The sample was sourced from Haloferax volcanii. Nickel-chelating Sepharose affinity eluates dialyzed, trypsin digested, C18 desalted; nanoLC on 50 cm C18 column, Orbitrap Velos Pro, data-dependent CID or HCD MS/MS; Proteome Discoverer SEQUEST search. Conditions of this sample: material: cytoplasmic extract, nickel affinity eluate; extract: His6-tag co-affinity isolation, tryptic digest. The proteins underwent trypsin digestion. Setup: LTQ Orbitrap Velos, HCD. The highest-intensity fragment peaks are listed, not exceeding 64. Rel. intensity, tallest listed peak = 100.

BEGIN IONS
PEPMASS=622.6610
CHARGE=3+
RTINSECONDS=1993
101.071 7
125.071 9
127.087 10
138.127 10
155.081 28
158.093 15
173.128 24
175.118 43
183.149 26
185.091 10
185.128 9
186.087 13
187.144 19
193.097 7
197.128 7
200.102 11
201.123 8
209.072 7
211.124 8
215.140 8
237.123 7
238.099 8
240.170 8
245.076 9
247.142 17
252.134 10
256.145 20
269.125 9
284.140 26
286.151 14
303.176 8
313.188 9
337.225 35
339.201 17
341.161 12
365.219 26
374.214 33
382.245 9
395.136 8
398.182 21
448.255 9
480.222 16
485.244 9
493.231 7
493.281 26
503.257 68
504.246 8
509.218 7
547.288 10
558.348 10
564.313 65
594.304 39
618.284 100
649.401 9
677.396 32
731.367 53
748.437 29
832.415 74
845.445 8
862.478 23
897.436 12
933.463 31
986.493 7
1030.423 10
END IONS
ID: PGPIQALANATTLDEAQR
Conf.: 99%
Lower-ranked matches: none close
Theoretical neutral mass: 1864.9643 Da
Bond coverage: 16 of 17
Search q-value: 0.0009
Cleavage: one end was not made by the enzyme
Ions assigned:
mz,ion
101.071,imm Q
127.087,a2
155.081,b2
158.093,y1-17
175.118,y1
185.128,AL internal
186.087,AN internal
187.144,TL-28 internal
197.128,TL-18 internal
200.102,QA internal
215.140,TL internal
245.076,DE internal
252.134,b3
286.151,y2-17
303.176,y2
313.188,IQA internal
337.225,a4
339.201,PIQ internal
365.219,b4
374.214,y3
485.244,y4-18
493.281,b5
503.257,y4
547.288,b6-17
564.313,b6
618.284,y5
649.401,a7
677.396,b7
731.367,y6
748.437,b8
832.415,y7
845.445,b9-17
862.478,b9
933.463,y8
986.493,y9-18